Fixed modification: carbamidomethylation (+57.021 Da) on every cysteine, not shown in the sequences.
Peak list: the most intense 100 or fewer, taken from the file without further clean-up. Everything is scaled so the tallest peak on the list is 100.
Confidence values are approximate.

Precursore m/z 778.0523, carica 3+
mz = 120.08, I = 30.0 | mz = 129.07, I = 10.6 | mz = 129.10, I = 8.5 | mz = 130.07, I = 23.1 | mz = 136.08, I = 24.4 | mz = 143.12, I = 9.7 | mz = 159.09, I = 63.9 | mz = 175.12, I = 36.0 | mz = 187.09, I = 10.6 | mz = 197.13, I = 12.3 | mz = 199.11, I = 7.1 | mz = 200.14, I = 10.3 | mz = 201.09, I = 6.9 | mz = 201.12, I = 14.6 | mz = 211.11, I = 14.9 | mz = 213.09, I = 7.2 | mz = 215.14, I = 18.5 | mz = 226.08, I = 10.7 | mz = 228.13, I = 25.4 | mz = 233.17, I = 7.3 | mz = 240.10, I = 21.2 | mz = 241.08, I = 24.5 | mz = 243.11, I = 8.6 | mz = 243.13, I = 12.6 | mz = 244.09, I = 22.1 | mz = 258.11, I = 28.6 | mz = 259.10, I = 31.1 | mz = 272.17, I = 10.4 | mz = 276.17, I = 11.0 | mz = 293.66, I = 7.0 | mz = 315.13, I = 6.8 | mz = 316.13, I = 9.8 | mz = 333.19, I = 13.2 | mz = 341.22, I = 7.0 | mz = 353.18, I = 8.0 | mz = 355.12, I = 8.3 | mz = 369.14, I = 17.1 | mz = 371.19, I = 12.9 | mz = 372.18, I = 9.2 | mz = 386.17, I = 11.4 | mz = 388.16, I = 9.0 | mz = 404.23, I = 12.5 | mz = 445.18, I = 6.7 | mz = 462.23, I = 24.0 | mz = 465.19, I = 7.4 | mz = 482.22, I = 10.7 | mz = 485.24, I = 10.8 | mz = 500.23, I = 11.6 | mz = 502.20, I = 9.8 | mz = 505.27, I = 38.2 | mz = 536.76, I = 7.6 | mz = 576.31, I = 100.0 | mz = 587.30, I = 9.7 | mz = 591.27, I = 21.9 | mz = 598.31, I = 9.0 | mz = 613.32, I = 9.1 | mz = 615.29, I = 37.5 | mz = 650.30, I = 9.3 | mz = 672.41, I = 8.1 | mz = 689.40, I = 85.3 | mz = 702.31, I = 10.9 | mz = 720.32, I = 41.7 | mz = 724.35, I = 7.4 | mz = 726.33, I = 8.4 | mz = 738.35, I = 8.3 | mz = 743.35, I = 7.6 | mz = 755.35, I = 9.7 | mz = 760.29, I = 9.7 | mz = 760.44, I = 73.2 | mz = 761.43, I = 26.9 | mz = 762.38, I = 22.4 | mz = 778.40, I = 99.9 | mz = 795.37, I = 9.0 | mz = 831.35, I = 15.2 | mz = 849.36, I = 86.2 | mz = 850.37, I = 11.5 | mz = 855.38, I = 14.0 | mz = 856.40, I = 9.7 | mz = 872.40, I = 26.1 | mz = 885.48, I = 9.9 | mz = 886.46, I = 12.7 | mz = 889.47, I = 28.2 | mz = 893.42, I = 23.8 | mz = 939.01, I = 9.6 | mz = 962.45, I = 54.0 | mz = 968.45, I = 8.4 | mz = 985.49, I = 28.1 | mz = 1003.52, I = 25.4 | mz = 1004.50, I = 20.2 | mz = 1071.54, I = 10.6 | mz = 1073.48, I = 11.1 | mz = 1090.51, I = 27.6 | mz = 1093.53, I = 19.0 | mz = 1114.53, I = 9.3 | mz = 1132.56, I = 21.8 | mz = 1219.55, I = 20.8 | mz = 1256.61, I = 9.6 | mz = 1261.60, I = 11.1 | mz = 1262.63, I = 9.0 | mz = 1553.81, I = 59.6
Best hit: VQEQLSSLWEENQ(+0.98)ALATQTR (95%)
Modified residues: deamidation on Q13; Theoretical neutral mass: 2331.1343 Da; Explained intensity: 33%; Backbone bonds with an ion: 15 of 19; Measured neutral mass: 2331.135 Da; Residues whose order the peaks leave open: V1-Q2, E3-Q4, S6-L8
Annotated peaks:
| m/z | ion |
|---|---|
| 576.31 | y5 |
| 689.40 | y6 |
| 760.44 | y7 |
| 159.09 | imm. W |
| 505.27 | y4 |
| 175.12 | y1 |
| 889.47 | y8 |
| 228.13 | b2 |
| 1003.52 | y9 |
| 1132.56 | y10 |
| 211.11 | b2-NH3 |
| 371.19 | internal EQL |
| 404.23 | y3 |
| 386.17 | internal QEQ |
| 1261.60 | y11 |
| 276.17 | y2 |
| 485.24 | b4 |
| 1071.54 | b9 |
| 200.14 | a2 |
| 885.48 | b8 |
| 755.35 | b7-NH3 |
| 598.31 | b5 |
| 353.18 | internal EQL-H2O |
| 724.35 | y12(2+) |
| 315.13 | internal NQ(+0.98)A |

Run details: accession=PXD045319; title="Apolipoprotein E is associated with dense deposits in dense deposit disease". The sample material stems from Homo sapiens. Proteolysis: trypsin.